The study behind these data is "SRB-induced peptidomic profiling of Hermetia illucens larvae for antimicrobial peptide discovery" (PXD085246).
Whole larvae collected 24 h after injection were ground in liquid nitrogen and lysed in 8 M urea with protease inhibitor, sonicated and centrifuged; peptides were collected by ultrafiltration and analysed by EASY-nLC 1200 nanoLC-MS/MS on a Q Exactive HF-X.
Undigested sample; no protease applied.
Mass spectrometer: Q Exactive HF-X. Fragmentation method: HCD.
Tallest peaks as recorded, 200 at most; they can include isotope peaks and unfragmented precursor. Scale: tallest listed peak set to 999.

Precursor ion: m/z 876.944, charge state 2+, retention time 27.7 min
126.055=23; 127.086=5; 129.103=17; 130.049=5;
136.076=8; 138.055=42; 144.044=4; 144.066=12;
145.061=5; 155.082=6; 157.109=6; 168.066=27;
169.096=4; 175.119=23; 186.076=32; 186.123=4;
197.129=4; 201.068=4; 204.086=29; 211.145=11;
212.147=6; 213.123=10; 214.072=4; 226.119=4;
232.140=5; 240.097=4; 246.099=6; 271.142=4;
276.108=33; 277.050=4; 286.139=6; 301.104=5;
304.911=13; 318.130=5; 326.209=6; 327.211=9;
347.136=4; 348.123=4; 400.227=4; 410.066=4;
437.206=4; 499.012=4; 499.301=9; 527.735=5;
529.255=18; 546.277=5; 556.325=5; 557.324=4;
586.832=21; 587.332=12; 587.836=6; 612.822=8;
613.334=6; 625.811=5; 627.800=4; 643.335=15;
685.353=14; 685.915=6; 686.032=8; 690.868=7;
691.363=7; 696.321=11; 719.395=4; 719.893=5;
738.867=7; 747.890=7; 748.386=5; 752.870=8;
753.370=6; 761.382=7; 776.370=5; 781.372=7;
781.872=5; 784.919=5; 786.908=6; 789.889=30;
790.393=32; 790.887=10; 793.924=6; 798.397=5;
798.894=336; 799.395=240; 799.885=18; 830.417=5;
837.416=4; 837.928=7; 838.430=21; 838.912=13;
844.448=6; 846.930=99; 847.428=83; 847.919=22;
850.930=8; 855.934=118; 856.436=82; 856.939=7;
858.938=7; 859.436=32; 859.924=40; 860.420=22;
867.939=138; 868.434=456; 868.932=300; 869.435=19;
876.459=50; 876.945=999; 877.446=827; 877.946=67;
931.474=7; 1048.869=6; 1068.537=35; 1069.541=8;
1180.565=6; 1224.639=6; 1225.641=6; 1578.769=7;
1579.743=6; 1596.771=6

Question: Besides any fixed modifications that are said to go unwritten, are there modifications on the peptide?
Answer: Yes. To be listed: cyclisation to pyroglutamate on the N-terminus.

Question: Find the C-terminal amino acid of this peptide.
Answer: Arginine, i.e. R.

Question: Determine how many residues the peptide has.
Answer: The peptide has 18 residues.

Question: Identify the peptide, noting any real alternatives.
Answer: [Gln->pyro-Glu]-QFGGRRHGGFGGGPGLGR (confidence 0.99)

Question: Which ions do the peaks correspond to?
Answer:
127.09 → int(GP-CO)
155.08 → int(GP)
157.11 → y1-H2O
175.12 → y1
232.14 → y2
499.30 → y5
529.26 → b5
556.33 → y6
612.82 → y13++
613.33 → y7
627.80 → b13++
685.35 → b6
690.87 → y14++
691.36 → y14++ iso1
696.32 → b15-NH3++
747.89 → y16++
748.39 → y16++ iso1
752.87 → b16-NH3++
753.37 → b16-NH3++ iso1
761.38 → b16++
781.37 → b17-NH3++
781.87 → b17-NH3++ iso1
789.89 → b17++
790.39 → b17++ iso1
790.89 → b17++ iso2
867.94 → parent-H2O++
868.43 → parent-NH3++
868.93 → parent-NH3++ iso1
869.44 → parent-NH3++ iso2
876.95 → parent++
877.45 → parent++ iso1
877.95 → parent++ iso2
931.47 → y11
1068.54 → y12
1069.54 → y12 iso1
1224.64 → y13
1225.64 → y13 iso1
1578.77 → b17